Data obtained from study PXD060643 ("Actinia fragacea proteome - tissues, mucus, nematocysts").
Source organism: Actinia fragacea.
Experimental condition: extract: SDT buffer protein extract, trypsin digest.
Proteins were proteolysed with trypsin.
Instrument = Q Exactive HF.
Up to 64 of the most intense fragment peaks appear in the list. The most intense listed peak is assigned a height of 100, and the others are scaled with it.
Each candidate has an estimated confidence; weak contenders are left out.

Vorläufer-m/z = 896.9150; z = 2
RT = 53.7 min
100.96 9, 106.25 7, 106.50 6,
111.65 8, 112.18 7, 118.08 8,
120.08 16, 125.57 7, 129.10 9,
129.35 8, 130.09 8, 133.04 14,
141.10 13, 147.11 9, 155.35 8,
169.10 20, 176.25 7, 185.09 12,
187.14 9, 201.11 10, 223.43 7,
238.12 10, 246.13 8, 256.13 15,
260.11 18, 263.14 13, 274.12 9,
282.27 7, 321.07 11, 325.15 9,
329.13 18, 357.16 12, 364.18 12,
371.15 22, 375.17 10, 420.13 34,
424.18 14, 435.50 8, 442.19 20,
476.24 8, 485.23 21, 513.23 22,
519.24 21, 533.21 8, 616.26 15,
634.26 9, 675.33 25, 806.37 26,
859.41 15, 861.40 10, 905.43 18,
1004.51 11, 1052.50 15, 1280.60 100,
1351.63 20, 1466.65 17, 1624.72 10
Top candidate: APSADAPMFVMGVNEEK
How sure: 0.99
Mods: none
Formula: C77H121N19O26S2
Mass error: -1.0 ppm
Bonds covered: 12 of 16
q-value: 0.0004
Termini: one end was not made by the enzyme
Residues whose order the peaks leave open: P7-M8, G12-V13, N14-E16
Annotated peaks: y1 (147.11) | y4 (519.24) | y6 (675.33) | y7 (806.37) | y8 (905.43) | y9 (1052.50) | y11 (1280.60) | y12 (1351.63) | y13 (1466.65) | y15 (1624.72) | y16^2 (861.40) | b2 (169.10) | b3 (256.13) | b5 (442.19) | b6 (513.23) | y1-H2O (129.10) | y1-NH3 (130.09) | b3-H2O (238.12) | b5-H2O (424.18) | a2 (141.10) | a6 (485.23) | int. PS (185.09) | int. PSAD (371.15) | immonium F (120.08)